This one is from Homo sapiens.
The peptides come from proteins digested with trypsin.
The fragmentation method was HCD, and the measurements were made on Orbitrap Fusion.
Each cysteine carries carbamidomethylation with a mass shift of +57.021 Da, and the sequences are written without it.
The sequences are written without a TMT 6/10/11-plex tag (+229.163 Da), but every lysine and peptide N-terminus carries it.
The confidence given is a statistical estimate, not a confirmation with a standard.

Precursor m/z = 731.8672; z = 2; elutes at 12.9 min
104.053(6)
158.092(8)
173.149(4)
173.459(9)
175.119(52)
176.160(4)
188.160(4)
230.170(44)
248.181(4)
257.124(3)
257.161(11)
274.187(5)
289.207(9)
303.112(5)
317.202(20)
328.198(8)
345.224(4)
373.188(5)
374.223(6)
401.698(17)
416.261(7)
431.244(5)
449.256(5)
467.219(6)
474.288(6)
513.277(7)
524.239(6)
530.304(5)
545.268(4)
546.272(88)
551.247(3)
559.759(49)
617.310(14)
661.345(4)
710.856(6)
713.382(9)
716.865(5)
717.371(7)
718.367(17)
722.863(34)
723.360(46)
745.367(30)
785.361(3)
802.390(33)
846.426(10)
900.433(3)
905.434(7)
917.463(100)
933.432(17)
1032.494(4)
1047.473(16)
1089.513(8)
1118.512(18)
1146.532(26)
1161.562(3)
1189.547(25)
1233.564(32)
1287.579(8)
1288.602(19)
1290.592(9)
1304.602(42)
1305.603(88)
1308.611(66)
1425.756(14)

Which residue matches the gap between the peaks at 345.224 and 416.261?
The gap is 71.037, which matches alanine (A), residue mass 71.037.

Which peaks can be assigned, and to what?
175.119 y1, 274.187 y2, 345.224 y3, 416.261 y4, 530.304 y5, 661.345 y6, 718.367 y7, 846.426 y8, 917.463 y9, 1032.494 y10, 1089.513 y11, 1146.532 y12, 317.202 b1, 374.223 b2, 431.244 b3, 546.272 b4, 617.310 b5, 745.367 b6, 802.390 b7, 933.432 b8, 1047.473 b9, 1118.512 b10, 1189.547 b11, 158.092 y1-NH3, 257.161 y2-NH3, 328.198 y3-NH3, 513.277 y5-NH3, 900.433 y9-NH3, 785.361 b7-NH3, 289.207 a1, 717.371 a6, 905.434 a8, 722.863 precursor-H2O²⁺, 723.360 precursor-NH3²⁺, 257.124 AQG internal, 303.112 GMN internal, 104.053 immonium M, 230.170 tag ion

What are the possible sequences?
SGGDAQGMNAAVR
Probability: 99%
Alternative assignments: none in contention

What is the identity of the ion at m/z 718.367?
mz=718.367; ion=y7; description=the last 7 residues (GMNAAVR), charge 1+